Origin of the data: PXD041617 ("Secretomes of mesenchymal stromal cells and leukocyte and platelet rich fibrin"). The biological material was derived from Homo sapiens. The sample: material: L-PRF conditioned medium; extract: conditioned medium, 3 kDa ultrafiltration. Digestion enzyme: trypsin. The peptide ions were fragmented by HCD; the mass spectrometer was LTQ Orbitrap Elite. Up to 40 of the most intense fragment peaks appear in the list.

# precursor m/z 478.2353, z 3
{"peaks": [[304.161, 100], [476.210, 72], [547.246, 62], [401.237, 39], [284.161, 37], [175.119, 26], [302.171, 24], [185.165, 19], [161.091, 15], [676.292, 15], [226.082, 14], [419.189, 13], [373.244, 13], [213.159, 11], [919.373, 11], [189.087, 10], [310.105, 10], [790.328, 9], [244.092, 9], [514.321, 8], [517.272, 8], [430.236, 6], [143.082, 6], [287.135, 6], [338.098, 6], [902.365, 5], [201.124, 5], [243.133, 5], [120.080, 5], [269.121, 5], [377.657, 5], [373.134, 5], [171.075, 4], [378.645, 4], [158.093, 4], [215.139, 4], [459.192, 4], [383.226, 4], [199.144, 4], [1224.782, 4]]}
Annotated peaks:
175.119,y1
304.161,y2
419.189,y3
476.210,y4
547.246,y5
676.292,y6
790.328,y7
919.373,y8
189.087,b2
302.171,b3
401.237,b4
514.321,b5
158.093,y1-NH3
287.135,y2-NH3
171.075,b2-H2O
284.161,b3-H2O
383.226,b4-H2O
161.091,a2
373.244,a4
185.165,int(LV-CO)
201.124,int(SL)
213.159,int(LV)
215.139,int(IE-CO)
226.082,int(EN-H2O)
243.133,int(IE)
244.092,int(EN)
373.134,int(ENE)
Top hit: TSLVIENEAGDER (confidence 99%)
Modifications: none
Formula: C58H97N17O25
Calculated mass: 1431.6842 Da
Matched intensity: 88%
Backbone bonds with an ion: 11 of 12
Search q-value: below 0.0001
Species: Homo sapiens
Order taken from the database: T1-S2